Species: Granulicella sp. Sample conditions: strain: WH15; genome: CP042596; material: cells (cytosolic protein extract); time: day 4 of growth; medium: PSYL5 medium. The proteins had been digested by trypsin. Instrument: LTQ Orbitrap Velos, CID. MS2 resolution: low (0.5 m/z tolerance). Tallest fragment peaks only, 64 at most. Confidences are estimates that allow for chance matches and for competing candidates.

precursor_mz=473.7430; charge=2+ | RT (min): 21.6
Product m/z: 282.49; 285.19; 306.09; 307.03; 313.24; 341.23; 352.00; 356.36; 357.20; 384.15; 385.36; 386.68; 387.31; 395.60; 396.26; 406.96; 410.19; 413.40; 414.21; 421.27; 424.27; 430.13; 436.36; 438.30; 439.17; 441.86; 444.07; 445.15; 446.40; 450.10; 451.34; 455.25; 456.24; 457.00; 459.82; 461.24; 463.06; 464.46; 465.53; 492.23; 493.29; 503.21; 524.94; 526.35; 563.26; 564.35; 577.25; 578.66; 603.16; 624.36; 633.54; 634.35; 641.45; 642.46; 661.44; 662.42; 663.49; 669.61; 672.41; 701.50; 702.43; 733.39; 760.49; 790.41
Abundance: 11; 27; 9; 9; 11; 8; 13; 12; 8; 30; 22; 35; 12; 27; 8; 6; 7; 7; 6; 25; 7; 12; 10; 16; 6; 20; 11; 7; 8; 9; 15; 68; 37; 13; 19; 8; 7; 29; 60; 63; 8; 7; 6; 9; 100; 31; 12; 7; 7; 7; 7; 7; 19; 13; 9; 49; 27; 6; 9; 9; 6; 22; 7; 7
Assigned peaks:
y2 306.09
y3 421.27
y4 492.23
y5 563.26
y6 662.42
y7 790.41
y8++ 424.27
b3 285.19
b4 384.15
b5 455.25
b6 526.35
b7 641.45
b5-NH3 438.30
b7-NH3 624.36
b5-NH3 M+1 439.17
y4 M+1 493.29
y5 M+1 564.35
y6 M+1 663.49
Leading candidate: VGQVAADMR [high, 99%]
Modifications: none
Elemental formula: C38H67N13O13S
Calculated monoisotopic mass: 945.4702 Da
Error: +1.3 ppm
Matched intensity: 46%
Cleavages seen: 7 of 8
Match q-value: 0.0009
Measured neutral mass: 945.471 Da
Stretches of unproven order: M8-R9